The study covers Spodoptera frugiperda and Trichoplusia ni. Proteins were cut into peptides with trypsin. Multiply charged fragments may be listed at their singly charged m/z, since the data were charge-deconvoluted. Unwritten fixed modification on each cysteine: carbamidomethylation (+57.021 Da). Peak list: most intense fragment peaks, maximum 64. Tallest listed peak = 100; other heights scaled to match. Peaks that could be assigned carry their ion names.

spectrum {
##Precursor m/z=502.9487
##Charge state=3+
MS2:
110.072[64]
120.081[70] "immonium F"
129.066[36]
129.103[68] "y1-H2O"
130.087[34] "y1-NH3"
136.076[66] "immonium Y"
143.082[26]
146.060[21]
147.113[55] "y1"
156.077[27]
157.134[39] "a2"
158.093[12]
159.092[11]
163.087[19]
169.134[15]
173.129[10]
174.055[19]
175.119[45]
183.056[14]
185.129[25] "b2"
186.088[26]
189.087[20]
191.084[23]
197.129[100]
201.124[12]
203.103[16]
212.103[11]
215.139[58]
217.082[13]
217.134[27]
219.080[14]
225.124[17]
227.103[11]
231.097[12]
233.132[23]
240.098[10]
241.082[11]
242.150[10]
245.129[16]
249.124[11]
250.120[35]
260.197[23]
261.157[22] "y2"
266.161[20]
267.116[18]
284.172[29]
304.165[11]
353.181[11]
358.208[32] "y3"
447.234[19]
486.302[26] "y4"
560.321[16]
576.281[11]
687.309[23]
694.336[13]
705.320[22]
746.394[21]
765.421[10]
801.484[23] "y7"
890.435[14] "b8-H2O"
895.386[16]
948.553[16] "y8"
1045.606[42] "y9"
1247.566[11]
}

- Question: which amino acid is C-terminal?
  K = lysine.

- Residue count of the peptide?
  The peptide is 13 residues long.

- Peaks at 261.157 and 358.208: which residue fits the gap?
  The separation is 97.051, consistent with proline (P) at residue mass 97.053.

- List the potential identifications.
  IANYPFTTIKPNK
Chance of being right: 0.99
Competing matches: none

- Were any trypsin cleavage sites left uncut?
  The peptide contains none.